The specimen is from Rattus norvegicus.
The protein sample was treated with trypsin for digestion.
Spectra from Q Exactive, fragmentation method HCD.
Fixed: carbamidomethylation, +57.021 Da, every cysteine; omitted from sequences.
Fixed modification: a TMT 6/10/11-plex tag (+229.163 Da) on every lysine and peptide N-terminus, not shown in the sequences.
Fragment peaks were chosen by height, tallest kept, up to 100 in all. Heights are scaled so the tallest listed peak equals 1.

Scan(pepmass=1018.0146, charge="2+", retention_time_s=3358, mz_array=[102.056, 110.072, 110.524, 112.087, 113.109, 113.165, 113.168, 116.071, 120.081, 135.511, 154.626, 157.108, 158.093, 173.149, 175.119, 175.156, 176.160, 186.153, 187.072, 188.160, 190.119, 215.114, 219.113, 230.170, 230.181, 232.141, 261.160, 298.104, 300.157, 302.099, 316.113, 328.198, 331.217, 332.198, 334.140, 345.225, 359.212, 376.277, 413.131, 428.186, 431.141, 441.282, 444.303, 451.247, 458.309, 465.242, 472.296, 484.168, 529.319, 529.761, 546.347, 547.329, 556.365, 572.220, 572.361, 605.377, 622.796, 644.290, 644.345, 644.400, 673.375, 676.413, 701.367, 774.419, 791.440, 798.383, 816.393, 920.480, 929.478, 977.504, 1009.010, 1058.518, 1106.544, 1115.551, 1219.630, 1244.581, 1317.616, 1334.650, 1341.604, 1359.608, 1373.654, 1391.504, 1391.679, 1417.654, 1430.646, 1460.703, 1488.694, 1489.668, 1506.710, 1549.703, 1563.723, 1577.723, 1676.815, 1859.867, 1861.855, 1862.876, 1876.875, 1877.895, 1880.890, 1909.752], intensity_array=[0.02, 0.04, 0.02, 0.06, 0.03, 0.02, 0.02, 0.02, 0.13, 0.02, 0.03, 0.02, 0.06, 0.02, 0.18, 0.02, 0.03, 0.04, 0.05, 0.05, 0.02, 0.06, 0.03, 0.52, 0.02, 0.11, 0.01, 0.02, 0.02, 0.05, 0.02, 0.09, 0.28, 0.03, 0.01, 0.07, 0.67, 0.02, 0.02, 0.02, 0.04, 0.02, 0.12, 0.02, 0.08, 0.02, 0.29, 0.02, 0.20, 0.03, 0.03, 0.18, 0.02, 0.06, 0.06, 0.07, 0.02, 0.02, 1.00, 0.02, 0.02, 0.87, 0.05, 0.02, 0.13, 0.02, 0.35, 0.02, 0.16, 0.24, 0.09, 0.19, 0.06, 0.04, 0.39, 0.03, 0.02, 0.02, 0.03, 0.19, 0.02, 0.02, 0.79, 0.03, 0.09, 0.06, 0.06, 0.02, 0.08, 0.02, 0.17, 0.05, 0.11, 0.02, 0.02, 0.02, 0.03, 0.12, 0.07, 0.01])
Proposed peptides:
1. ELGN(deam)GDIEGEDAFLLGR (firm, 99%)
Calculated mass: 2034.0109 Da; Error: +1.9 ppm; Explained intensity: 86%; Species: Rattus norvegicus; Measured neutral mass: 2034.015 Da; Residues the ladder does not order: none
Ion assignments: 102.056 (E immonium), 112.087 (R-NH3 immonium), 120.081 (F immonium), 157.108 (y1-H2O), 158.093 (y1-NH3), 175.119 (y1), 187.072 (internal EG), 215.114 (y2-NH3), 219.113 (internal AF), 230.170 (whole tag), 232.141 (y2), 261.160 (internal FL), 298.104 (internal EGE-H2O), 300.157 (internal IEG), 302.099 (internal GED), 316.113 (internal EGE), 328.198 (y3-NH3), 331.217 (a1), 332.198 (internal AFL), 334.140 (internal DAF), 345.225 (y3), 359.212 (b1), 431.141 (internal EGED), 441.282 (y4-NH3), 444.303 (a2), 458.309 (y4), 472.296 (b2), 529.319 (b3), 605.377 (y5), 644.345 (b4), 673.375 (a5), 676.413 (y6), 701.367 (b5), 774.419 (y7-NH3), 791.440 (y7), 798.383 (b6-H2O), 816.393 (b6), 920.480 (y8), 929.478 (b7), 977.504 (y9), 1009.010 (p-H2O++), 1058.518 (b8), 1106.544 (y10), 1115.551 (b9), 1219.630 (y11), 1244.581 (b10), 1334.650 (y12), 1341.604 (b11-H2O), 1359.608 (b11), 1391.679 (y13), 1430.646 (b12), 1488.694 (y14-H2O), 1489.668 (y14-NH3), 1506.710 (y14), 1563.723 (y15), 1577.723 (b13), 1676.815 (y16)